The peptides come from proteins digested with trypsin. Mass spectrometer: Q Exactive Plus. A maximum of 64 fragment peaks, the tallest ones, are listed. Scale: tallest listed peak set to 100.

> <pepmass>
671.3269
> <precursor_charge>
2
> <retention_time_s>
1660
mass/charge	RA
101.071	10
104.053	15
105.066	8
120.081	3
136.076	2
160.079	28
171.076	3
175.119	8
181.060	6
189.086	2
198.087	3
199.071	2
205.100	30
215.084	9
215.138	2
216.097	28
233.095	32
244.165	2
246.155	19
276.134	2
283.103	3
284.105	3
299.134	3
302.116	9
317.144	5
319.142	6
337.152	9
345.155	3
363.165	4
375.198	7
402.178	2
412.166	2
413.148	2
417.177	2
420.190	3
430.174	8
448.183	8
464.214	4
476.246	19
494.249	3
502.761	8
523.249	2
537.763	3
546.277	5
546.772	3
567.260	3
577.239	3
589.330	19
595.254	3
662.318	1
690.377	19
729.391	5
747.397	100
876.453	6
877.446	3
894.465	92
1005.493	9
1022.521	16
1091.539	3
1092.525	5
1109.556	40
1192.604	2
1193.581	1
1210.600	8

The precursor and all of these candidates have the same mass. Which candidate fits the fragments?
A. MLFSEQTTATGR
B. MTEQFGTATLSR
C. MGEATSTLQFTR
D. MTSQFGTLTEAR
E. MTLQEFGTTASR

Best fit: D
b and y ions that find a matching peak: 2 for A, 4 for B, 3 for C, 14 for D and 4 for E.

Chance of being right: 0.99
Labelled peaks:
175.119 → y1 +R
246.155 → y2 +A
375.198 → y3 +E
476.246 → y4 +T
589.330 → y5 +L
690.377 → y6 +T
747.397 → y7 +G
894.465 → y8 +F
1022.521 → y9 +Q
1109.556 → y10 +S
1210.600 → y11 +T
233.095 → b2 +MT
448.183 → b4 +SQ
595.254 → b5 +F
729.391 → y7-H2O
876.453 → y8-H2O
877.446 → y8-NH3
1005.493 → y9-NH3
502.761 → y9-H2O²⁺
1091.539 → y10-H2O
1092.525 → y10-NH3
546.277 → y10-H2O²⁺
546.772 → y10-NH3²⁺
1193.581 → y11-NH3
215.084 → b2-H2O
302.116 → b3-H2O
430.174 → b4-H2O
577.239 → b5-H2O
205.100 → a2
420.190 → a4
567.260 → a5
662.318 → precursor-H2O²⁺
171.076 → int TS-H2O
189.086 → int TS
198.087 → int SQ-H2O
215.138 → int TL
216.097 → int SQ
276.134 → int QF
299.134 → int TSQ-H2O
317.144 → int TSQ
345.155 → int SQF-H2O
363.165 → int SQF
464.214 → int TSQF
101.071 → immonium Q
104.053 → immonium M
120.081 → immonium F